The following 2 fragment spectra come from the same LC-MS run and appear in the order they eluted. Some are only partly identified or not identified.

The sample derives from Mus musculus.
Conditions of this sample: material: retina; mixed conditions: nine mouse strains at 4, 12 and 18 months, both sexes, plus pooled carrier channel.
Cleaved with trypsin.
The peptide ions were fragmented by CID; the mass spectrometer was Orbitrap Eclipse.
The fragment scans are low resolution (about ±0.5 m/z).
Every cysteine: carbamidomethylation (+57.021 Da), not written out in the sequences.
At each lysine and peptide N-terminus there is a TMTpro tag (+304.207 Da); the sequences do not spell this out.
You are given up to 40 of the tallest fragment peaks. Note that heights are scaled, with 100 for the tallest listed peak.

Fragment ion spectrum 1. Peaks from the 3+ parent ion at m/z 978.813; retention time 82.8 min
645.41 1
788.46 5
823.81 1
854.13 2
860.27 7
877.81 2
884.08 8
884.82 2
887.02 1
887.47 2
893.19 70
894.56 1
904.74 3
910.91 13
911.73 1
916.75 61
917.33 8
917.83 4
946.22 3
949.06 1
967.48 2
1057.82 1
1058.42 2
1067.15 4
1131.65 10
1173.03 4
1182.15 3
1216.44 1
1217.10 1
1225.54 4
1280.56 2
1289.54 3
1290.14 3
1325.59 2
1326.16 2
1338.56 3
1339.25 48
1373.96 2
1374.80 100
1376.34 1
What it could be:
1) NPLGDDDASATAS(ph)KTETSQVAPA	0.45
2) NPLGDDDAS(ph)ATASKTETSQVAPA	0.30
3) NPLGDDDASAT(ph)ASKTETSQVAPA	0.15
Positional isomers that this scan does not fully resolve.
Protein's organism: Mus musculus
Neutral mass: 2933.417 Da
Fragment ions for the first candidate:
917.33 → y15++
1067.15 → b15++
1131.65 → b16++
1182.15 → b17++
1225.54 → b18++
1289.54 → b19++
1339.25 → b20++
1374.80 → b21++
1173.03 → b17-H2O++
1290.14 → b20-H3PO4++

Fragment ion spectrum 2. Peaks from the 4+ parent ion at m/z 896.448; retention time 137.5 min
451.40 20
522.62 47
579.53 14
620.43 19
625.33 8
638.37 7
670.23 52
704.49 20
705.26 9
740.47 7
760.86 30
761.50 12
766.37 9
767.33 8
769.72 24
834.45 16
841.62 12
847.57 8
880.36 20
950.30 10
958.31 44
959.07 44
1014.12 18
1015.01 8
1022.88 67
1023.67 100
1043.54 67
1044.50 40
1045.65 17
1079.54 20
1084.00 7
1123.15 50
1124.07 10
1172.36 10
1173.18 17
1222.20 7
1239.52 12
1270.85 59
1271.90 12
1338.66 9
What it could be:
1) SFVQNYPVVSIEDPFDQDDWGAW(kyn)QK	0.65
2) SFVQNYPVVSIEDPFDQDDW(kyn)GAWQK	0.20
Positional isomers that this scan does not fully resolve.
Protein's organism: Mus musculus
Neutral mass: 3581.763 Da
Fragment ions for the first candidate:
451.40 → y1
579.53 → y2
958.31 → y13++
1022.88 → y14++
1079.54 → y15++
1123.15 → y16++
1172.36 → y17++
1222.20 → y18++
1270.85 → y19++
638.37 → b3
766.37 → b4
1043.54 → b6
1239.52 → b8
1338.66 → b9
834.45 → b12++
620.43 → b3-H2O or b8++
1014.12 → b15++ or y14-H2O++
1044.50 → b6 isotope